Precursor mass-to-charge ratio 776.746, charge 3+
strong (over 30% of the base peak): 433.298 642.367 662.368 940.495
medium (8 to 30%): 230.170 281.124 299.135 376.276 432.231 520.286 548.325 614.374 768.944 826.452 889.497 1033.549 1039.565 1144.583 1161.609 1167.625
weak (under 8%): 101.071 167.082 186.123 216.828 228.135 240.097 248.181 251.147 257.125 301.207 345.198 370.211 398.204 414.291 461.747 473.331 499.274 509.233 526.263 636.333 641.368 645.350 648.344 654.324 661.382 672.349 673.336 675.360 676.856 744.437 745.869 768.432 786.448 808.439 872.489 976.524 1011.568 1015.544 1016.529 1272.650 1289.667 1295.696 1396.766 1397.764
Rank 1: (+229.16)-DSPLPSNVQQGSNINDGK(+229.16)
Reliability: confident, 99%
Elemental formula: C92[13C]8H164N26[15N]2O35; Theoretical neutral mass: 2327.2123 Da; Explained intensity: 79%; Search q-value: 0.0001; Measured neutral mass: 2327.216 Da; Order taken from the database: P3-L4, P5-S6, N13-I14
Peak labels:
m/z 642.367: b4
m/z 662.368: y4
m/z 433.298: y2
m/z 940.495: b7
m/z 1033.549: y8
m/z 1039.565: b8
m/z 230.170: cleaved tag
m/z 548.325: y3
m/z 299.135: internal PSN
m/z 1167.625: b9
m/z 614.374: a4
m/z 376.276: y1
m/z 281.124: internal PSN-H2O
m/z 826.452: b6
m/z 432.231: b2
m/z 1144.583: y9-NH3
m/z 1161.609: y9
m/z 889.497: y6
m/z 976.524: y7
m/z 398.204: internal PSNV
m/z 101.071: imm(Q)
m/z 526.263: internal PSNVQ
m/z 1016.529: y8-NH3
m/z 257.125: internal QQ
m/z 228.135: internal VQ
m/z 345.198: b1
m/z 1272.650: y10-NH3
m/z 1011.568: a8
m/z 1289.667: y10
m/z 808.439: b6-H2O
m/z 636.333: y10-H2O^2+
m/z 654.324: internal PSNVQQ
m/z 1015.544: y8-H2O

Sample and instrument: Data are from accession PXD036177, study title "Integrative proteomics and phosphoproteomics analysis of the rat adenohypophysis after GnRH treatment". Taxon: Rattus norvegicus. Sample details: material: adenohypophysis; multiplexed conditions: negative control and GnRH (gonadorelin) treated. For digestion, trypsin was used. Peptides were fragmented with HCD and the spectra were recorded on Q Exactive HF.